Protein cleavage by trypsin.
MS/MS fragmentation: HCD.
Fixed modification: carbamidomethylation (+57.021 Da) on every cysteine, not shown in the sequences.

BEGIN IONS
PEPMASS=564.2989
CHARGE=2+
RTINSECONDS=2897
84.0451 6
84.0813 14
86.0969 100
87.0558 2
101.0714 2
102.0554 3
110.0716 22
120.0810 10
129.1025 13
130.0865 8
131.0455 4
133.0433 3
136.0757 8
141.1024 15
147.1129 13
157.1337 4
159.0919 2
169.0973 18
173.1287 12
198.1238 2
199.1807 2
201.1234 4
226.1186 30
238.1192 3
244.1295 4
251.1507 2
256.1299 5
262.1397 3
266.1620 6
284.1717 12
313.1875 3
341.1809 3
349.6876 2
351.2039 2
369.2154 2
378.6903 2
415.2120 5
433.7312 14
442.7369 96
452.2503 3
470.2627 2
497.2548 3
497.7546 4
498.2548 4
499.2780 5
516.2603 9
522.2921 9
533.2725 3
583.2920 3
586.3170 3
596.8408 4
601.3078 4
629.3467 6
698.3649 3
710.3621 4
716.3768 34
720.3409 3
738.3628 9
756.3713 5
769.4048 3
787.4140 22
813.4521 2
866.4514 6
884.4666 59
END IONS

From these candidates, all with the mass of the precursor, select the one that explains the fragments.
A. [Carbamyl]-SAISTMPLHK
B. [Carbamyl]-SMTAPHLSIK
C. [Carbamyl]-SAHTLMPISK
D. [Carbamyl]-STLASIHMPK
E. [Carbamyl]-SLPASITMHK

Pick E, [Carbamyl]-SLPASITMHK. Ion matches (b and y): 4 for A, 3 for B, 3 for C, 3 for D and 13 for E.

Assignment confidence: very high
Matched peaks: 147.1129 -> y(1); 284.1717 -> y(2); 415.2120 -> y(3); 516.2603 -> y(4); 629.3467 -> y(5); 716.3768 -> y(6); 787.4140 -> y(7); 884.4666 -> y(8); 442.7369 -> y(8)^2; 499.2780 -> y(9)^2; 131.0455 -> b(1); 244.1295 -> b(2); 341.1809 -> b(3); 129.1025 -> y(1)-H2O; 130.0865 -> y(1)-NH3; 266.1620 -> y(2)-H2O; 498.2548 -> y(4)-H2O; 698.3649 -> y(6)-H2O; 349.6876 -> y(6)-H2O^2; 769.4048 -> y(7)-H2O; 866.4514 -> y(8)-H2O; 433.7312 -> y(8)-H2O^2; 226.1186 -> b(2)-H2O; 313.1875 -> a(3); 141.1024 -> PA-CO internal; 169.0973 -> PA internal; 173.1287 -> SI-CO internal; 201.1234 -> SI internal; 238.1192 -> PAS-H2O internal; 256.1299 -> PAS internal; 369.2154 -> LPAS internal; 470.2627 -> PASIT internal; 84.0813 -> imm K-NH3; 86.0969 -> imm L/I; 110.0716 -> imm H